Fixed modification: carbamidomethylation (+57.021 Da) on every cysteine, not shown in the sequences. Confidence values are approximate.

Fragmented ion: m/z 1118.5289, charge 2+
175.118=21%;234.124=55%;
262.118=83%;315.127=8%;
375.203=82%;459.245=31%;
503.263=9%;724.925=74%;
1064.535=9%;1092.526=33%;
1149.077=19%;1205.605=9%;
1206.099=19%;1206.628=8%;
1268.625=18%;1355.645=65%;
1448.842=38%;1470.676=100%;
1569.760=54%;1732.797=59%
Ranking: {"NFLEYVDSGFYNNTIFHR": 0.80, "NFLQYVDSGFYNNTIFHR via the M+1 peak": 0.20}
Neutral mass: 2235.043 Da
Peak identities for the leading candidate:
m/z 1470.676: y12
m/z 262.118: b2
m/z 375.203: b3
m/z 1355.645: y11
m/z 1732.797: y14
m/z 234.124: a2
m/z 1569.760: y13
m/z 459.245: y3
m/z 175.118: y1
m/z 1268.625: y10
m/z 1064.535: y8

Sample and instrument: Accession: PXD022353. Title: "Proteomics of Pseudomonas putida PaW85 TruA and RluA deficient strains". The sample is from Pseudomonas putida KT2440. Recorded for this sample: strain: PaW85 (KT2440 isogenic); material: whole cells; genotype: rluA deletion; medium: M9 glucose + casamino acids; time: mid-log phase. Peptides were generated by digestion with trypsin. Spectra from LTQ Orbitrap XL.